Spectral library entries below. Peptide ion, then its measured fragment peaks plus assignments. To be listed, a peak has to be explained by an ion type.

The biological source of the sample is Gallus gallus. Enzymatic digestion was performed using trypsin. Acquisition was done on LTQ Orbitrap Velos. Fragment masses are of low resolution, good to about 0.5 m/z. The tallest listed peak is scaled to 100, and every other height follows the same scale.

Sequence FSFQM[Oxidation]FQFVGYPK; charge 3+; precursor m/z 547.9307
244.2	10	y2
355.7	17	y6^2
420.2	11	y7^2
464.3	85	y4
465.3	20	y4 iso1
466.8	58	b7^2
493.3	19	y8^2 or b4-17
510.3	12	b4
563.4	45	y5
564.4	15	y5 iso1
567.2	18	y9^2
589.9	31	b9^2
618.4	16	b10^2
657.4	37	b5
658.4	13	b5 iso1
699.9	14	b11^2
710.5	100	y6
711.5	33	y6 iso1
932.5	22	b7
933.6	14	b7 iso1
1079.6	12	b8
1080.6	9	b8 iso1
Match confidence: near certain

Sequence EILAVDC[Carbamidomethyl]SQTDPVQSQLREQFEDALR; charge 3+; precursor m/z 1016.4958
409.2	5	b4-18
526.4	3	b5
746.5	14	y12^2
750.5	3	y6
810.5	7	y13^2
898.4	4	y23^3
908.8	91	y15^2
929.9	8	y24-18^3
935.9	10	y24^3
966.2	29	y16^2
1080.8	8	y18^2
1124.1	14	y19^2
1204.4	36	y20^2
1232.5	5	b11
1253.0	15	y21-18^2 or y21-17^2
1262.0	100	y21^2
1311.5	52	y22^2 or b12-18
1347.0	28	y23^2
1403.6	13	y24^2
Match confidence: near certain

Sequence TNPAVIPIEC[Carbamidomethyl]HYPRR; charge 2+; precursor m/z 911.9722
366.3	21	b4-18
384.3	18	b4
466.4	25	b5-17
483.3	21	b5
614.4	35	y9^2
804.5	49	y13^2
871.6	18	y6-17
888.7	23	y6
1017.9	21	y7
1210.8	100	y9-17
1211.9	48	y9-17 iso1
1227.8	51	y9
1228.8	35	y9 iso1
1324.0	19	y10-17
1324.9	17	y10-17 iso1
1340.9	17	y10
1649.1	16	b14
Match confidence: near certain

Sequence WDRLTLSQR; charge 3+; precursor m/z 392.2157
175.0	5	y1
252.2	4	y4^2
277.2	13	b4-18^2
303.1	9	y2
328.1	14	b5-17^2 or b5-18^2
336.7	7	b5^2
390.2	5	y3
437.7	13	y7^2
485.8	10	y8-18^2
495.0	100	y8^2
503.3	18	y4
504.4	5	y4 iso1
Match confidence: near certain

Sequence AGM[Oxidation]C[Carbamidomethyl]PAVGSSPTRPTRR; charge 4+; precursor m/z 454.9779
353.4	9	y9^3
380.7	18	b8^2
405.3	10	y11^3
414.3	6	y3-18
485.7	5	y8^2
515.2	28	b5-18
529.6	51	y9^2
533.3	5	b5
558.0	100	y10^2
563.7	10	y15^3
604.3	13	b6
607.6	23	y11^2
691.6	6	y13^2
760.5	6	b8
Match confidence: near certain